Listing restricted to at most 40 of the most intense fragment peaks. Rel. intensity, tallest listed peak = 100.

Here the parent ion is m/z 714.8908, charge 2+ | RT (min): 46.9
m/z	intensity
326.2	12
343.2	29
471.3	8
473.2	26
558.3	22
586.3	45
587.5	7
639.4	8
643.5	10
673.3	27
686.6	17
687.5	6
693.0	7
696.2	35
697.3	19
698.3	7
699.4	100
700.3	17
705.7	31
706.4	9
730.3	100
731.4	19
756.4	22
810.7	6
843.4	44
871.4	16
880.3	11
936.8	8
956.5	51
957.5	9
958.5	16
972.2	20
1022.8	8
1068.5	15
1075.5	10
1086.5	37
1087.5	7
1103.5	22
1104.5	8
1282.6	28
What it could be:
- DPLFLLGDSQPVK	confident
PTMs: none; Formula: C66H105N15O20; Monoisotopic mass: 1427.7660 Da; Error: +0.7 ppm; Explained intensity: 80%; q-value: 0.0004; Neutral mass: 1427.767 Da
Ion assignments: b3 (326.2); y3 (343.2); y4 (471.3); b4 (473.2); y5 (558.3); b5 (586.3); b5 M+1 (587.5); y6 (673.3); b6 (699.4); b6 M+1 (700.3); prec-H2O++ (705.7); y7 (730.3); y7 M+1 (731.4); b7 (756.4); y8 (843.4); b8 (871.4); y9 (956.5); y9 M+1 (957.5); b9 (958.5); b10-H2O (1068.5); b10 (1086.5); b10 M+1 (1087.5); y10 (1103.5); y10 M+1 (1104.5); b12 (1282.6)

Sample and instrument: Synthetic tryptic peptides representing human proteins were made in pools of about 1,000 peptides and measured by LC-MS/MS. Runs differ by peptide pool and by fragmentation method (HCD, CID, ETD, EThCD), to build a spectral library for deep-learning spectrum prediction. Sample conditions: run type: standard; material: synthetic tryptic peptide pool. Which instrument and fragmentation? Orbitrap Fusion ETD and CID. Fragment tolerance: 0.5 m/z. These are synthetic peptides, not a digest.